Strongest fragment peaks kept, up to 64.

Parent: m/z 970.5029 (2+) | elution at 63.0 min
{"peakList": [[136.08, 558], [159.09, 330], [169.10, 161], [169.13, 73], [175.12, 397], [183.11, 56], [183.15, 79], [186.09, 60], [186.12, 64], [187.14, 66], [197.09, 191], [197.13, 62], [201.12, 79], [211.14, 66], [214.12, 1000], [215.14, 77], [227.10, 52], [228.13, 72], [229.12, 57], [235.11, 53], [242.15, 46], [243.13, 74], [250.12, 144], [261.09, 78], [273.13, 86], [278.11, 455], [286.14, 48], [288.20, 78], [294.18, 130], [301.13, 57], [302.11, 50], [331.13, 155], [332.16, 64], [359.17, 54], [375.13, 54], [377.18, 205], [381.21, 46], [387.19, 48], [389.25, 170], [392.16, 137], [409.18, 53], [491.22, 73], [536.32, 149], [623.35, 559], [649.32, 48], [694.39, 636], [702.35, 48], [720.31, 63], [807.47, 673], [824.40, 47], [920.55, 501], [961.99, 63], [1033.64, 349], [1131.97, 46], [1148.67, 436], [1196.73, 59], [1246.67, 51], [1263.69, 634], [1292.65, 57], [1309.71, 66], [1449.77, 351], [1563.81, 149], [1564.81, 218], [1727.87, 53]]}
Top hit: VNYNWDDLLLASFTIR
Chance of being right: 0.99
Lower-ranked matches: none
PTMs: none
Backbone bonds with an ion: 14 of 15
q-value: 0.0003
Observed mass: 1938.991 Da
Residues the ladder does not order: V1-N2
Assignments:
m/z 175.12: y1
m/z 288.20: y2
m/z 389.25: y3
m/z 536.32: y4
m/z 623.35: y5
m/z 694.39: y6
m/z 807.47: y7
m/z 920.55: y8
m/z 1033.64: y9
m/z 1148.67: y10
m/z 1263.69: y11
m/z 1449.77: y12
m/z 1563.81: y13
m/z 214.12: b2
m/z 377.18: b3
m/z 491.22: b4
m/z 1246.67: y11-NH3
m/z 197.09: b2-NH3
m/z 359.17: b3-H2O
m/z 186.12: a2
m/z 961.99: precursor-NH3^2+
m/z 187.14: internal-TI-CO
m/z 197.13: internal-TI-H2O
m/z 201.12: internal-DL-CO
m/z 215.14: internal-TI
m/z 229.12: internal-DL
m/z 235.11: internal-SF
m/z 250.12: internal-NY-CO
m/z 273.13: internal-NW-CO
m/z 278.11: internal-NY
m/z 301.13: internal-NW
m/z 302.11: internal-WD
m/z 392.16: internal-NYN
m/z 136.08: Y immonium
m/z 159.09: W immonium
m/z 1564.81: y13 isotope

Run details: Protease: trypsin. Run on Q Exactive, fragmented with HCD.